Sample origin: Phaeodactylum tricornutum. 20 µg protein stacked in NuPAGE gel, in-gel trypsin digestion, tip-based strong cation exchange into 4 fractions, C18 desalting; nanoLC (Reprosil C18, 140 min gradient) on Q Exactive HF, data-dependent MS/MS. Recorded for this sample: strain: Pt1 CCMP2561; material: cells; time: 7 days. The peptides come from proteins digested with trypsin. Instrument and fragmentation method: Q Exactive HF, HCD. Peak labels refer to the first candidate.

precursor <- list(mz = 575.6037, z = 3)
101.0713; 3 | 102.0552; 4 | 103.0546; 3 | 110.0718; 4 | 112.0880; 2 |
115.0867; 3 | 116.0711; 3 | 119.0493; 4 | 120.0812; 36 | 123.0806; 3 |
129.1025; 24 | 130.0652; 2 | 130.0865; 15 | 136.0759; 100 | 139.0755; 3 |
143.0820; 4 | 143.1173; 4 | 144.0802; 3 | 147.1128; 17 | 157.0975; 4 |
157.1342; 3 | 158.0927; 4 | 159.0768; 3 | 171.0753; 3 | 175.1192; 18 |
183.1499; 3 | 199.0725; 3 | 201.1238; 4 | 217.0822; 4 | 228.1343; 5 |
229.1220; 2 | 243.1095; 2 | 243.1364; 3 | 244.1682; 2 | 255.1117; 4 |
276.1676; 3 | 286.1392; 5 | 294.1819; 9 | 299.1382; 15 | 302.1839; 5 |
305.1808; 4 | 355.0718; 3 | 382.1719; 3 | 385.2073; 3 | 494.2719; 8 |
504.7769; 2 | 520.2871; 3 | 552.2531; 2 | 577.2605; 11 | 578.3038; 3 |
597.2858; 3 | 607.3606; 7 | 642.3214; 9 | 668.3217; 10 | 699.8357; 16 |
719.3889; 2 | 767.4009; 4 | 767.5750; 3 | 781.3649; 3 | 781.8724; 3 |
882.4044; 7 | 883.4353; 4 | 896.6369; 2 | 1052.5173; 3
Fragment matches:
m/z 175.1192: y1 +R
m/z 276.1676: y2 +T
m/z 494.2719: y4 +FA
m/z 607.3606: y5 +I
m/z 520.2871: y8++ +RFE
m/z 642.3214: y10++ +ED
m/z 699.8357: y11++ +D
m/z 781.3649: y12++ +Y
m/z 158.0927: y1-NH3
m/z 299.1382: a2
m/z 102.0552: E immonium
m/z 112.0880: R-NH3 immonium
m/z 120.0812: F immonium
m/z 136.0759: Y immonium
m/z 781.8724: y12++ M+1
Match: YYDEDRFEIFATR [confident, 99%]
Elemental formula: C79H109N19O25
Mass error: +2.9 ppm
Explained intensity: 50%
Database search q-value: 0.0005
From protein: SET domain-containing protein (PTTT1_LOCUS2406, A0A8J9SDH3)
Organism: Phaeodactylum tricornutum
Observed mass: 1723.789 Da